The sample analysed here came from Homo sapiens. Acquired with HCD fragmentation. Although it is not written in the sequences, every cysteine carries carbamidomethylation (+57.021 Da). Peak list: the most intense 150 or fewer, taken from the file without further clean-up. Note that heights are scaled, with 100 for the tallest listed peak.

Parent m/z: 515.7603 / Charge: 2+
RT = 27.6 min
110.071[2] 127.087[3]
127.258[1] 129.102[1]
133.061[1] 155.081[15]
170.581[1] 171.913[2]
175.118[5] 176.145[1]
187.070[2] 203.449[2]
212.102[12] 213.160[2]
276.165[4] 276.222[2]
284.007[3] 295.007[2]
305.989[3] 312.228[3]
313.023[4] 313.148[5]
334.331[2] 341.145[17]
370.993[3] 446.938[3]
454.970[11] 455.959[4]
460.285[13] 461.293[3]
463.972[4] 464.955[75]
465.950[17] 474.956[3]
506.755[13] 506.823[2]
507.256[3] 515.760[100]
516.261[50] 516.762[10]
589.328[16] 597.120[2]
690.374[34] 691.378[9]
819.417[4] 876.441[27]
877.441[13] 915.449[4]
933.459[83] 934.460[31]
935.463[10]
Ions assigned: [(175.118, "y1 +R"), (276.165, "y2 +T"), (460.285, "y4 +AL"), (589.328, "y5 +E"), (690.374, "y6 +T"), (819.417, "y7 +E"), (876.441, "y8 +G"), (933.459, "y9 +G"), (155.081, "b2 +PG"), (212.102, "b3 +G"), (341.145, "b4 +E"), (915.449, "y9-H2O"), (127.087, "a2"), (313.148, "a4"), (506.755, "p-H2O++"), (515.760, "p++"), (187.070, "internal-GE"), (461.293, "y4 iso1"), (507.256, "p-H2O++ iso1"), (516.261, "p++ iso1"), (516.762, "p++ iso2"), (691.378, "y6 iso1"), (877.441, "y8 iso1"), (934.460, "y9 iso1"), (935.463, "y9 iso2")]
Peptide: PGGETEALTR (prob. 99%)
Precursor mass error: -2.9 ppm; Cleavages seen: 8 of 9